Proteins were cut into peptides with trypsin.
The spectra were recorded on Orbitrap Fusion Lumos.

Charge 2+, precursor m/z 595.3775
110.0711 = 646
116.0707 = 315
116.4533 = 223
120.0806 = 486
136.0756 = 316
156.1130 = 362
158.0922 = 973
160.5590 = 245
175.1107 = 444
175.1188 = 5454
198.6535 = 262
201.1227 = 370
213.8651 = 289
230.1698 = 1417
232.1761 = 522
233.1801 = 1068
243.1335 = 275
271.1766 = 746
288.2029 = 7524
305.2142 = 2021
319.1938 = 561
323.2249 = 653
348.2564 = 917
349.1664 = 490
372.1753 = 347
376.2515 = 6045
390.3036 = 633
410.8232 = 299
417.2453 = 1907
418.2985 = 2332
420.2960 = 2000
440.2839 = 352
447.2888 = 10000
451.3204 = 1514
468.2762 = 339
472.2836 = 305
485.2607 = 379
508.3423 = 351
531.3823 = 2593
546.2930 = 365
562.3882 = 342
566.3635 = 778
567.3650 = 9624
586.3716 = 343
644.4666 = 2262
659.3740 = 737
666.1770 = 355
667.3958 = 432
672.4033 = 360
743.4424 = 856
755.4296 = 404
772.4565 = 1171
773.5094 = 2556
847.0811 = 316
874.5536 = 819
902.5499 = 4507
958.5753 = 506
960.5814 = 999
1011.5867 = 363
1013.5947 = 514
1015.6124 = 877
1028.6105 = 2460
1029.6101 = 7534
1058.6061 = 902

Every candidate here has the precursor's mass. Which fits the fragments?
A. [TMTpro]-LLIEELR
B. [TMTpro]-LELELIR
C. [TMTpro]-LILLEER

A, [TMTpro]-LLIEELR. Count of matched b and y ions: 11 for A, 5 for B and 7 for C.

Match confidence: 85%
Alternative assignments: [TMTpro]-LILEELR: 15%
Peak labels, taking the likeliest candidate: 158.0922 y1-NH3 | 175.1188 y1 | 271.1766 y2-NH3 | 288.2029 y2 | 305.2142 whole tag | 372.1753 int. IEE | 390.3036 a1 | 417.2453 y3 | 418.2985 b1 | 485.2607 int. LIEE | 531.3823 b2 | 546.2930 y4 | 586.3716 p-H2O^2 | 644.4666 b3 | 659.3740 y5 | 755.4296 y6-NH3 | 772.4565 y6 | 773.5094 b4 | 874.5536 a5 | 902.5499 b5